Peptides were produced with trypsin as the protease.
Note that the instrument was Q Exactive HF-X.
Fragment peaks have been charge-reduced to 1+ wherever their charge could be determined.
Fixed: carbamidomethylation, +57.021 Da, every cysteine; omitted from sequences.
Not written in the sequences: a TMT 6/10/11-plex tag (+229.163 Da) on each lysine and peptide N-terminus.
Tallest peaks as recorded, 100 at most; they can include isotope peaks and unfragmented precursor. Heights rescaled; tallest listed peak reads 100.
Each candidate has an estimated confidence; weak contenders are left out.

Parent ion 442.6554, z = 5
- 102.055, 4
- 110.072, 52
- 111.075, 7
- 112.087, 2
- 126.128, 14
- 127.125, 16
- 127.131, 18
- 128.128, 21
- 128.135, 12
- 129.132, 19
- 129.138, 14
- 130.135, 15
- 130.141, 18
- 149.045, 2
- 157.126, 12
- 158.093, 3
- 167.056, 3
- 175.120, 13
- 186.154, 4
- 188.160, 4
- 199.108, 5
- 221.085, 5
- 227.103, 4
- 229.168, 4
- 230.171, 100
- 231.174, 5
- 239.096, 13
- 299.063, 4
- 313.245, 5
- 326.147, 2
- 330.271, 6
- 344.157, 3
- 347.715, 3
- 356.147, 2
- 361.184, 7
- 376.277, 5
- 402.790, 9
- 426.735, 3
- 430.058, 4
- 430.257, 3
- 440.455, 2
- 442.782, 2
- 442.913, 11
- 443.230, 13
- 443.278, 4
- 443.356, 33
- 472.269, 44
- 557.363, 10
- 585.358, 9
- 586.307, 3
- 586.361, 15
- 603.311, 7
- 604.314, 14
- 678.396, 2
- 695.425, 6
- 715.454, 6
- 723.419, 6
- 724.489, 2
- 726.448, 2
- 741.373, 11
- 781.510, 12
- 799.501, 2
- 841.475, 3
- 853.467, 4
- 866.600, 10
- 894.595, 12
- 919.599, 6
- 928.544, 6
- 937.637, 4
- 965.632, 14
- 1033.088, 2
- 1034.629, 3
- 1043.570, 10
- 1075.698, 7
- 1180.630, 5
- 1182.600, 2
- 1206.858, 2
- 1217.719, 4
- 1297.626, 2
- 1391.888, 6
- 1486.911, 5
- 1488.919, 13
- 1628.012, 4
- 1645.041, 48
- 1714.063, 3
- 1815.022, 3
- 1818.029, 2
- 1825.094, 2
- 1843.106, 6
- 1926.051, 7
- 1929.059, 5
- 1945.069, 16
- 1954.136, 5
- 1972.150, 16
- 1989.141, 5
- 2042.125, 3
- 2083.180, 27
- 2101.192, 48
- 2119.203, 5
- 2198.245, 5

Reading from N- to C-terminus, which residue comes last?
R = arginine.

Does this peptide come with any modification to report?
Yes. The peptide carries the following: oxidation on M9.

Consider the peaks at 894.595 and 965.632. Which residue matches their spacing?
The peaks are 71.037 apart, matching alanine (A) with residue mass 71.037.

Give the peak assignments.
y1 at 175.120; b2 at 724.489; b3 at 781.510; b4 at 894.595; b5 at 965.632; b7 at 1217.719; y1-NH3 at 158.093; y5-CH4SO at 799.501; y6-CH4SO at 928.544; y7-CH4SO at 1043.570; y8-CH4SO at 1180.630; a4 at 866.600; a5 at 937.637; imm. E at 102.055; imm. H at 110.072; imm. R-NH3 at 112.087; cleaved tag at 230.171; tag reporter at 126.128; tag reporter at 127.125; tag reporter at 127.131; tag reporter at 128.128; tag reporter at 128.135; tag reporter at 129.132; tag reporter at 129.138; tag reporter at 130.135; tag reporter at 130.141; imm. H isotope at 111.075; cleaved tag isotope at 231.174

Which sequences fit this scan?
  KHGLAHDEM(ox)KSPR: firm, 99%

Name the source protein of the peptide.
Thyroid hormone receptor-associated protein 3 (THRAP3, Q9Y2W1), residues 688 to 700.

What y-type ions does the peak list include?
y1.

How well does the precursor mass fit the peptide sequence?
We calculate m/z 442.6554, so the error is 0.0 ppm.